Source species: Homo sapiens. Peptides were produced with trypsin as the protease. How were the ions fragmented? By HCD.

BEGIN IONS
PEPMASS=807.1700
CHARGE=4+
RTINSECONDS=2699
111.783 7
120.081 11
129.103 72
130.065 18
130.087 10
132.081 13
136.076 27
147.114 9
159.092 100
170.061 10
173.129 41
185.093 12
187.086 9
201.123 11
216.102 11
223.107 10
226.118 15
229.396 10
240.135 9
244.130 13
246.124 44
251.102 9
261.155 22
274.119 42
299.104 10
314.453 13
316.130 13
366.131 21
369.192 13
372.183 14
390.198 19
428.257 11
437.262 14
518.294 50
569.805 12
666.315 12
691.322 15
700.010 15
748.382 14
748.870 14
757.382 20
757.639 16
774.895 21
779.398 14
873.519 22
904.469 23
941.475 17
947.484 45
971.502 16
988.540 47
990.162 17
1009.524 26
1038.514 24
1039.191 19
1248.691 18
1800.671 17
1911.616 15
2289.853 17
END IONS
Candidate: ISWEMDSKSKDRITHYFIDLNKKENK
ID confidence: 0.90
Lower-ranked matches: -
PTMs: none; Formula: C143H225N39O44S; Calculated monoisotopic mass: 3224.6288 Da; Protein match: Phytanoyl-CoA hydroxylase-interacting protein-like (PHYHIPL, Q96FC7)
Fragment matches: Imm-W 159.09, y1-H2O 129.10, y4 518.29, y8 988.54, SW-CO internal 246.12, SW internal 274.12, a2 173.13, Imm-Y 136.08, y2 261.16, y7 873.52, y3 390.20, y10 1248.69, y8-NH3 971.50, y3-H2O 372.18, y7++ 437.26, WE internal 316.13, y2-NH3 244.13, b3-H2O 369.19, y7-H2O++ 428.26, Imm-F 120.08, b2 201.12, y1-NH3 130.09, y3-NH3++ 187.09, y1 147.11